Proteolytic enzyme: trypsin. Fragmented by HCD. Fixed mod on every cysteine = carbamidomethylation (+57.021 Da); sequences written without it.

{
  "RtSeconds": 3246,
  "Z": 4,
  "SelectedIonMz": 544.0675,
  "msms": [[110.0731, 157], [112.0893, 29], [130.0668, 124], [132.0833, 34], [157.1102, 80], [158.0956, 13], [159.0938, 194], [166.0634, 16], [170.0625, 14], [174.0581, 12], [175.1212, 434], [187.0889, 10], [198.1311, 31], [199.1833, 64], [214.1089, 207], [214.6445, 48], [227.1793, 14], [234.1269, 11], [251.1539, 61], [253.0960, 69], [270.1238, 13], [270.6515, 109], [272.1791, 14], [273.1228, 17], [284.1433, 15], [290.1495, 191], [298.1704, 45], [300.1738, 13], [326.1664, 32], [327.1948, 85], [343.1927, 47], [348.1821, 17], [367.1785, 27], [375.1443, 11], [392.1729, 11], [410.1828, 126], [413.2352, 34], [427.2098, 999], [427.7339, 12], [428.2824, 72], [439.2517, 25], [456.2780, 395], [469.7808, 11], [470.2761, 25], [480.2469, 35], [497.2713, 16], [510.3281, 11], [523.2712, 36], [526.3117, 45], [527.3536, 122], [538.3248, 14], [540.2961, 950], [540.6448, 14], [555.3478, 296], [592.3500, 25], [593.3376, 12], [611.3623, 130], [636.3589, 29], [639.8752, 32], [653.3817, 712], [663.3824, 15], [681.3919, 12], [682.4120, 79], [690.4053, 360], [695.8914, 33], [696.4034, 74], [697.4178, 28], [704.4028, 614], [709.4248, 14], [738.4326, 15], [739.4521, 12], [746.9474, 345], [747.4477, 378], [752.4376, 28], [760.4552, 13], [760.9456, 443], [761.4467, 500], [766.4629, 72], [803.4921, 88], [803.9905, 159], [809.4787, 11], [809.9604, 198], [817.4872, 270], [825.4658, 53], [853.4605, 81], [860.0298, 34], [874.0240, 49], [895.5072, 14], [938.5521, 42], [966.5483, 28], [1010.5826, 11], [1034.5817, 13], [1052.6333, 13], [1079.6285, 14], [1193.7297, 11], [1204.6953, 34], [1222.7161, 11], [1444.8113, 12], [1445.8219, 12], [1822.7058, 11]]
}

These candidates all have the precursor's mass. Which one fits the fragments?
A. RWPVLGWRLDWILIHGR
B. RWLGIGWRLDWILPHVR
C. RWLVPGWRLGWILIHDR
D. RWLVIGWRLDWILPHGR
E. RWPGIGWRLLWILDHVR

Candidate C. Per candidate, the matched b and y ions number 5 for A, 3 for B, 20 for C, 7 for D and 6 for E.

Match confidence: 0.99
Peak identities: 175.1212 y1 | 290.1495 y2 | 427.2098 y3 | 214.1089 y3^2 | 540.2961 y4 | 270.6515 y4^2 | 653.3817 y5 | 327.1948 y5^2 | 766.4629 y6 | 809.9604 y13^2 | 343.1927 b2 | 456.2780 b3 | 555.3478 b4 | 709.4248 b6 | 895.5072 b7 | 526.3117 b8^2 | 611.3623 b10^2 | 704.4028 b11^2 | 760.9456 b12^2 | 817.4872 b13^2 | 874.0240 b14^2 | 157.1102 y1-H2O | 158.0956 y1-NH3 | 273.1228 y2-NH3 | 410.1828 y3-NH3 | 523.2712 y4-NH3 | 636.3589 y5-NH3 | 326.1664 b2-NH3 | 439.2517 b3-NH3 | 538.3248 b4-NH3 | 1034.5817 b8-NH3 | 1204.6953 b10-NH3 | 695.8914 b11-NH3^2 | 752.4376 b12-NH3^2 | 428.2824 a3 | 527.3536 a4 | 199.1833 int IL-CO | 227.1793 int IL | 251.1539 int IH | 253.0960 int HD | 272.1791 int WL-CO | 300.1738 int WL | 497.2713 int PGWR | 110.0731 immonium H | 112.0893 immonium R-NH3 | 159.0938 immonium W | 761.4467 b12^2+i